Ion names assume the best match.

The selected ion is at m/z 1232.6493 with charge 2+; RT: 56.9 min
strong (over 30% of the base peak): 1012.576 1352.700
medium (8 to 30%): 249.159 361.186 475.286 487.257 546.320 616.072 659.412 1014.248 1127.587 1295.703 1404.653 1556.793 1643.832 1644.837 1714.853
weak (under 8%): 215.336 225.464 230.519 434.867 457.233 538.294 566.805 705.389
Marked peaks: 249.159 (a2), 361.186 (int(NFV)), 475.286 (y4), 487.257 (b4-NH3), 538.294 (int(PQQLA)), 546.320 (y5), 659.412 (y6), 1012.576 (y9), 1127.587 (y10), 1295.703 (y12), 1352.700 (y13), 1556.793 (y15), 1643.832 (y16), 1644.837 (y16 isotope), 1714.853 (y17)
Peptide call: YILNFVASGFGPADPQQLASLQK (confidence 90%)
Modified residues: none
Formula: C114H174N28O33
Precursor mass error: +1.7 ppm
Share of listed intensity explained: 79%

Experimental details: Source species: Toxoplasma gondii GT1. The proteins had been digested by trypsin. The spectra were recorded on Q Exactive Plus.